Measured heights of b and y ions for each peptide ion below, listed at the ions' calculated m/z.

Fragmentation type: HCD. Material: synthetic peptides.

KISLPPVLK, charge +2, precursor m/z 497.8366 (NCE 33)
• 147.11 — 130 = y1
• 242.19 — 80 = b2
• 260.20 — 120 = y2
• 270.18 — 30 = b5++
• 318.71 — 20 = b6++
• 329.22 — 10 = b3
• 359.27 — 10 = y3
• 442.30 — 70 = b4
• 456.32 — 80 = y4
• 539.36 — 60 = b5
• 553.37 — 999 = y5
• 666.45 — 70 = y6
• 735.48 — 120 = b7
• 753.49 — 629 = y7
• 848.56 — 40 = b8
• 866.57 — 230 = y8

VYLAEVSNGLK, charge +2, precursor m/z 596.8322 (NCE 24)
• 147.11 — 30 = y1
• 263.14 — 999 = b2
• 317.22 — 20 = y3
• 376.22 — 340 = b3
• 431.26 — 40 = y4
• 447.26 — 100 = b4
• 465.77 — 190 = y9++
• 518.29 — 170 = y5
• 547.30 — 100 = y10++
• 576.30 — 70 = b5
• 617.36 — 220 = y6
• 675.37 — 30 = b6
• 746.40 — 420 = y7
• 817.44 — 809 = y8
• 930.53 — 959 = y9
• 1093.59 — 80 = y10

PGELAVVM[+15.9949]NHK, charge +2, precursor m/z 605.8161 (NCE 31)
• 147.11 — 192 = y1
• 155.08 — 346 = b2
• 284.12 — 999 = b3
• 284.17 — 77 = y2
• 397.21 — 423 = b4
• 398.21 — 154 = y3
• 407.72 — 58 = y7++
• 464.26 — 38 = y8++
• 468.25 — 365 = b5
• 528.78 — 58 = y9++
• 545.25 — 173 = y4
• 557.29 — 154 = y10++
• 567.31 — 154 = b6
• 644.32 — 384 = y5
• 666.38 — 38 = b7
• 743.39 — 480 = y6
• 814.42 — 596 = y7
• 927.51 — 230 = y8
• 1056.55 — 58 = y9
• 1064.52 — 38 = b10
• 1113.57 — 154 = y10

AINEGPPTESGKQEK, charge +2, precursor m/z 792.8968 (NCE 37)
• 147.11 — 100 = y1
• 185.13 — 460 = b2
• 276.16 — 100 = y2
• 299.17 — 390 = b3
• 404.21 — 80 = y3
• 428.21 — 70 = b4
• 485.24 — 50 = b5
• 502.26 — 150 = y9++
• 532.31 — 120 = y4
• 550.78 — 789 = y10++
• 579.29 — 120 = y11++
• 589.33 — 220 = y5
• 676.36 — 410 = y6
• 700.84 — 40 = y13++
• 805.41 — 210 = y7
• 906.45 — 210 = y8
• 1003.51 — 849 = y9
• 1100.56 — 999 = y10
• 1157.58 — 649 = y11
• 1286.62 — 120 = y12
• 1400.67 — 110 = y13

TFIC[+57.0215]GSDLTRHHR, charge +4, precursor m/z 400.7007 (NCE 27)
• 175.12 — 180 = y1
• 249.12 — 240 = b2
• 273.83 — 20 = y6+++
• 303.17 — 20 = y4++
• 312.18 — 50 = y2
• 341.18 — 20 = y8+++
• 353.70 — 120 = y5++
• 360.19 — 20 = y9+++
• 362.21 — 40 = b3
• 410.24 — 400 = y6++
• 413.53 — 160 = y10+++
• 449.24 — 50 = y3
• 451.23 — 70 = y11+++
• 467.75 — 360 = y7++
• 511.27 — 220 = y8++
• 539.78 — 679 = y9++
• 619.79 — 999 = y10++
• 676.34 — 40 = y11++

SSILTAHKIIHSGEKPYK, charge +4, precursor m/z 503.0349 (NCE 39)
• 147.11 — 589 = y1
• 175.07 — 460 = b2
• 268.17 — 70 = y4++
• 270.14 — 190 = y7+++
• 310.18 — 180 = y2
• 401.24 — 110 = b4
• 404.71 — 60 = y7++
• 407.23 — 999 = y3
• 473.24 — 230 = y8++
• 479.61 — 220 = y12+++
• 503.28 — 709 = y13+++
• 529.79 — 60 = y9++
• 535.32 — 240 = y4
• 536.97 — 300 = y14+++
• 574.66 — 110 = y15+++
• 586.33 — 60 = y10++
• 641.37 — 120 = y17+++
• 650.37 — 260 = y11++
• 718.90 — 330 = y12++
• 721.39 — 200 = y6
• 754.42 — 280 = y13++
• 804.95 — 240 = y14++
• 808.42 — 639 = y7
• 861.49 — 130 = y15++
• 945.48 — 370 = y8
• 1058.56 — 230 = y9
• 1171.65 — 260 = y10
• 1299.74 — 110 = y11

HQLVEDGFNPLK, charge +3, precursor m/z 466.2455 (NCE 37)
• 147.11 — 509 = y1
• 260.20 — 200 = y2
• 266.12 — 999 = b2
• 357.25 — 859 = y3
• 379.21 — 949 = b3
• 471.29 — 270 = y4
• 478.28 — 490 = b4
• 607.32 — 90 = b5
• 618.36 — 80 = y5
• 675.38 — 200 = y6
• 779.37 — 40 = b7
• 790.41 — 170 = y7
• 919.45 — 40 = y8

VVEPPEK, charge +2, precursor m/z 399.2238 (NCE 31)
• 147.11 — 80 = y1
• 199.14 — 280 = b2
• 235.63 — 20 = y4++
• 276.16 — 40 = y2
• 373.21 — 340 = y3
• 470.26 — 999 = y4
• 599.30 — 240 = y5
• 698.37 — 190 = y6